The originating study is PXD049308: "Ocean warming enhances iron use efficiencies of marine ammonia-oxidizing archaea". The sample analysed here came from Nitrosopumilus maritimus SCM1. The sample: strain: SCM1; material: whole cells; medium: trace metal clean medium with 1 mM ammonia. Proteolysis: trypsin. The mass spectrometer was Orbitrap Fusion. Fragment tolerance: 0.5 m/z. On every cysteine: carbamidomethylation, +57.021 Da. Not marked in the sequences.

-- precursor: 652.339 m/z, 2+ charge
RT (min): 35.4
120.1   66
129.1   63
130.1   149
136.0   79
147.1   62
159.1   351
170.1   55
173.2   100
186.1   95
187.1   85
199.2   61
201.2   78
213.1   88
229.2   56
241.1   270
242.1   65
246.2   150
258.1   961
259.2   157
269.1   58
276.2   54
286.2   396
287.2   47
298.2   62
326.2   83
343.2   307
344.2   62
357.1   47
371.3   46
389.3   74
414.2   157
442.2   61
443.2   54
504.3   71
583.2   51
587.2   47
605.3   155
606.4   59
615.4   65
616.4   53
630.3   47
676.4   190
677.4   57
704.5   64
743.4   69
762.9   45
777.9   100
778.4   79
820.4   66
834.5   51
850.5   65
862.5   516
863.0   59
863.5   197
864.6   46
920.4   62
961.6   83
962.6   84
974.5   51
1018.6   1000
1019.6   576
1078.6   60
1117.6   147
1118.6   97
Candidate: WVGVWATDIEK
Confidence in the match: secure
Close rivals: none in contention
Calculated mass: 1302.6608 Da
Explained intensity: 61%
Cleavages seen: 10 of 10
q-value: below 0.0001
From protein: Type 2 DNA topoisomerase 6 subunit A (top6A, A9A3P1)
Location: 288-298
What each peak is:
120.1   66 <?>
129.1   63 <y(1)-H2O>
130.1   149 <y(1)-NH3>
136.0   79 <?>
147.1   62 <y(1)>
159.1   351 <?>
170.1   55 <?>
173.2   100 <?>
186.1   95 <?>
187.1   85 <?>
199.2   61 <?>
201.2   78 <?>
213.1   88 <?>
229.2   56 <?>
241.1   270 <?>
242.1   65 <?>
246.2   150 <?>
258.1   961 <a(2)>
259.2   157 <?>
269.1   58 <?>
276.2   54 <y(2)>
286.2   396 <b(2)>
287.2   47 <?>
298.2   62 <?>
326.2   83 <b(3)-NH3>
343.2   307 <b(3)>
344.2   62 <?>
357.1   47 <?>
371.3   46 <y(3)-H2O>
389.3   74 <y(3)>
414.2   157 <a(4)>
442.2   61 <b(4)>
443.2   54 <?>
504.3   71 <y(4)>
583.2   51 <?>
587.2   47 <?>
605.3   155 <y(5)>
606.4   59 <y(5) M+1>
615.4   65 <?>
616.4   53 <?>
630.3   47 <?>
676.4   190 <y(6)>
677.4   57 <y(6) M+1>
704.5   64 <?>
743.4   69 <?>
762.9   45 <?>
777.9   100 <?>
778.4   79 <?>
820.4   66 <?>
834.5   51 <?>
850.5   65 <?>
862.5   516 <y(7)>
863.0   59 <?>
863.5   197 <?>
864.6   46 <?>
920.4   62 <?>
961.6   83 <y(8)>
962.6   84 <?>
974.5   51 <?>
1018.6   1000 <y(9)>
1019.6   576 <y(9) M+1>
1078.6   60 <?>
1117.6   147 <y(10)>
1118.6   97 <y(10) M+1>